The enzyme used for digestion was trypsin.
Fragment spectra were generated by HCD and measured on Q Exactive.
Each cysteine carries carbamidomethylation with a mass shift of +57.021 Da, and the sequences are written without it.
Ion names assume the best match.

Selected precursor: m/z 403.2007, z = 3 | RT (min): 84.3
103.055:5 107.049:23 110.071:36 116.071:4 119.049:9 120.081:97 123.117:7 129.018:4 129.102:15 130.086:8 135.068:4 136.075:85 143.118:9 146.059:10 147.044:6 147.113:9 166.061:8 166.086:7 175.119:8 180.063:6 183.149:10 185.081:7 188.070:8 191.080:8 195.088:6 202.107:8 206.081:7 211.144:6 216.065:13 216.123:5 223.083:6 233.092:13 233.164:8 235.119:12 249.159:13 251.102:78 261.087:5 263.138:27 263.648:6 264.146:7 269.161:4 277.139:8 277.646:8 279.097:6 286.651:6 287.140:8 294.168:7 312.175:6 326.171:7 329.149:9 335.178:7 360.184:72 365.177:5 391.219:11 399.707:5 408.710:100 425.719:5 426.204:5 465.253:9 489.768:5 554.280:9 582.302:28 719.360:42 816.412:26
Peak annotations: y1 +F = 166.086 | y2 +P = 263.138 | y3 +Y = 426.204 | y4 +R = 582.302 | y5 +H = 719.360 | y5++ = 360.184 | y6 +P = 816.412 | y6++ = 408.710 | y7++ +L = 465.253 | b2 +DY = 279.097 | b2-H2O = 261.087 | a2 = 251.102 | int(LP-CO) = 183.149 | int(LP) = 211.144 | int(PH) = 235.119 | int(HR) = 294.168 | int(PHR) = 391.219 | int(PHRY) = 554.280 | H immonium = 110.071 | F immonium = 120.081 | Y immonium = 136.075
Peptide candidates: {"DYLPHRYPF": 0.99}
PTMs: none
Calculated monoisotopic mass: 1206.5822 Da
Error: -1.6 ppm
Explained intensity: 67%
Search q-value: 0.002
Neutral mass: 1206.580 Da
Termini: one end was not made by the enzyme
Order taken from the database: D1-Y2